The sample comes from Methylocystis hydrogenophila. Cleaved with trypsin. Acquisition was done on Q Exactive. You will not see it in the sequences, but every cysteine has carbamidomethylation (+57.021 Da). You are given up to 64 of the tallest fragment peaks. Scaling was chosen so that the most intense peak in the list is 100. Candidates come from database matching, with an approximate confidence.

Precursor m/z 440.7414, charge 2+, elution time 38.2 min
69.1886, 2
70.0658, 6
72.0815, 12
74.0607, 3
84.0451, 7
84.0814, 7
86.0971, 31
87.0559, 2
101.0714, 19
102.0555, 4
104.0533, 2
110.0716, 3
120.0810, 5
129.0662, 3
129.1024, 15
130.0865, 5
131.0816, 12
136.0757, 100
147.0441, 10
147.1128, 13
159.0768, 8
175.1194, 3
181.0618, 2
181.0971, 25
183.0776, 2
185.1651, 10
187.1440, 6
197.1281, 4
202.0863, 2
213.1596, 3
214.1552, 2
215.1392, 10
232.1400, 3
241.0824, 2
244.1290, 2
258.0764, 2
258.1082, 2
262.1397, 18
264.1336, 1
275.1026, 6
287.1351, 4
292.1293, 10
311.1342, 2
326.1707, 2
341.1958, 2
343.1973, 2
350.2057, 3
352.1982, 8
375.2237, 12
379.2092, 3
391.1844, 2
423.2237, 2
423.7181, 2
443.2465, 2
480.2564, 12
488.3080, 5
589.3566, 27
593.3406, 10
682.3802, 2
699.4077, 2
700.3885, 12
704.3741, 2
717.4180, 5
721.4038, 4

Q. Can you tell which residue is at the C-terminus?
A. Lysine [K].

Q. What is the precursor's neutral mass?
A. 879.468 Da, which is the difference m/z − 1.00728 multiplied by 2.

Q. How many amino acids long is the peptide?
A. Length: 7 residues.

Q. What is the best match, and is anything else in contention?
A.
#1 YQTLLDK (0.99)

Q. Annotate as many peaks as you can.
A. 147.1128 [y1] | 262.1397 [y2] | 375.2237 [y3] | 488.3080 [y4] | 589.3566 [y5] | 717.4180 [y6] | 292.1293 [b2] | 129.1024 [y1-H2O] | 130.0865 [y1-NH3] | 244.1290 [y2-H2O] | 699.4077 [y6-H2O] | 700.3885 [y6-NH3] | 350.2057 [y6-H2O 2+] | 275.1026 [b2-NH3] | 264.1336 [a2] | 187.1440 [internal TL-CO] | 197.1281 [internal TL-H2O] | 215.1392 [internal TL] | 343.1973 [internal QTL] | 443.2465 [internal TLLD] | 74.0607 [imm(T)] | 84.0451 [imm(Q-NH3)] | 84.0814 [imm(K-NH3)] | 86.0971 [imm(L/I)] | 101.0714 [imm(Q)] | 136.0757 [imm(Y)]

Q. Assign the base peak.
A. m/z 136.0757 corresponds to imm(Y), i.e. the immonium ion of tyrosine.